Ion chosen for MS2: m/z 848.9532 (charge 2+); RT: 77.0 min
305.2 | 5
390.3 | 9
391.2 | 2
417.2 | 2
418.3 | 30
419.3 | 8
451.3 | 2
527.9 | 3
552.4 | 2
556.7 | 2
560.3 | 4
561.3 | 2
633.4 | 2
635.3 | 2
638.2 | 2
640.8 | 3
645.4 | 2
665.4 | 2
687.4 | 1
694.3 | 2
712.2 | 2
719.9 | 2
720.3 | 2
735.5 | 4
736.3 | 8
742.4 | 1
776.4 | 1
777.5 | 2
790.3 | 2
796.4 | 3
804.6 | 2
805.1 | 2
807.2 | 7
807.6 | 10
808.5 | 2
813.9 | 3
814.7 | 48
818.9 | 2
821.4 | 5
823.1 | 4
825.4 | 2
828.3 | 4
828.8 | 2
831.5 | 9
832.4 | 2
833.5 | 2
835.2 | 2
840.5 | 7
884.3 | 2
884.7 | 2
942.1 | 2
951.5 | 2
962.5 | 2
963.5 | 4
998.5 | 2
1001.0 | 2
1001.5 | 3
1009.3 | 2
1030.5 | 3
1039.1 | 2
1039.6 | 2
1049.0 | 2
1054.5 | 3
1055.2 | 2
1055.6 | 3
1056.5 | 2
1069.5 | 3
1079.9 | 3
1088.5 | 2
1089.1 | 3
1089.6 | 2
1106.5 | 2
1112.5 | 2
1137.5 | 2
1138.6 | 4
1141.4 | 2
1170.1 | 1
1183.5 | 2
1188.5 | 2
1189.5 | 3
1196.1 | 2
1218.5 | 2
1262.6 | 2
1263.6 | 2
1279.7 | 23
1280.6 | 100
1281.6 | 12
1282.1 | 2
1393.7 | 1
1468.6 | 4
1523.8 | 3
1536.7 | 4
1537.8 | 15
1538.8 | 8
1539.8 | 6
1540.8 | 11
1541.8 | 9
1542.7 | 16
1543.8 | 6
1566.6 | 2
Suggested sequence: [TMTpro]-LPGYWSEGGSALR 90%
Modifications: a TMTpro tag on the N-terminus; Molecular formula: C71[13C]7H118N18[15N]2O22; Monoisotopic mass: 1695.8905 Da; Mass error: +0.8 ppm; Explained intensity: 15%; Bonds covered: 3 of 12; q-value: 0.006; Protein's organism: Streptomyces formicae; Neutral mass: 1695.892 Da; Stretches of unproven order: P2-Y4, W5-E7, G8-R13
Annotated peaks: 390.3 = a1, 418.3 = b1, 419.3 = b1 13C, 560.3 = y6, 735.5 = b4, 962.5 = y9, 1279.7 = y12

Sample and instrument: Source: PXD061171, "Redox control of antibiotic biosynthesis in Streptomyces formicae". This one is from Streptomyces formicae. Conditions of this sample: material: whole-cell biomass; medium: SFM agar; time: 5 days growth. Protease: trypsin. Tandem mass spectra were obtained on Orbitrap Eclipse by means of CID fragmentation. Fragment m/z values are accurate only to about 0.5.